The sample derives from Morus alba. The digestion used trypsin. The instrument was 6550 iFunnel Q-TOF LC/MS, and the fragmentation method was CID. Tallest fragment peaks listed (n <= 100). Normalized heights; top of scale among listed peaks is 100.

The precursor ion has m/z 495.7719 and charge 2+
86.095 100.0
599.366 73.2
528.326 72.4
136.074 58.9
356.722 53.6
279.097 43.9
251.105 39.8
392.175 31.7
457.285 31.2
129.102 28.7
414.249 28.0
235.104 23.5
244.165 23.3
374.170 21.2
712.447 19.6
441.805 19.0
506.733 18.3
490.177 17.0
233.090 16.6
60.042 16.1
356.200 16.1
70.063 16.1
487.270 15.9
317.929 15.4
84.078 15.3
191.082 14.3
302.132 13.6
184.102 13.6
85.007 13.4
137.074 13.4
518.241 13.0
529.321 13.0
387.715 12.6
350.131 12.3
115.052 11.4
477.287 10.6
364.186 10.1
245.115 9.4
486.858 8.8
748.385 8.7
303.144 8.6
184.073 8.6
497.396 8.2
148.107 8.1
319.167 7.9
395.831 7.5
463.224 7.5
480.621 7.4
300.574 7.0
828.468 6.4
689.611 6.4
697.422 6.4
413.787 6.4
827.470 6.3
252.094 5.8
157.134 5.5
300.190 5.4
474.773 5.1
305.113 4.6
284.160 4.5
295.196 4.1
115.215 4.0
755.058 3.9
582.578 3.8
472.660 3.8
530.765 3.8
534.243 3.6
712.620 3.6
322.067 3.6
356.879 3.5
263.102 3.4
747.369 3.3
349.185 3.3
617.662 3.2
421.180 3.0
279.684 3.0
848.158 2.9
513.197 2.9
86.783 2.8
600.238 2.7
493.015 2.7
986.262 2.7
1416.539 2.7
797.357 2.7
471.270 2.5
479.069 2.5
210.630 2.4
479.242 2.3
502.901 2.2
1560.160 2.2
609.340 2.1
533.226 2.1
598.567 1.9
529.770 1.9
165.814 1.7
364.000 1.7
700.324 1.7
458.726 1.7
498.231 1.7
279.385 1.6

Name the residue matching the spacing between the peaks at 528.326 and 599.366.
The gap is 71.040, which matches alanine (A), residue mass 71.037.

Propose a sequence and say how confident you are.
- YDIAAGRPK | 99%

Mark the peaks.
86.10 imm(L/I); 599.37 y6; 528.33 y5; 136.07 imm(Y); 356.72 y7^2; 279.10 b2; 251.11 a2; 392.18 b3; 457.29 y4; 129.10 y1-H2O; 244.17 y2; 374.17 b3-H2O; 712.45 y7; 70.06 imm(P); 364.19 a3; 463.22 b4; 828.47 y8 iso1; 827.47 y8; 300.19 y6^2; 747.37 b7

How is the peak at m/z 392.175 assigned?
At m/z 392.175: b3, corresponding to the first 3 residues (YDI), charge 1+.

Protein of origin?
glutathione transferase (L484_005714, W9QWL1, Morus notabilis), residues 205 to 213.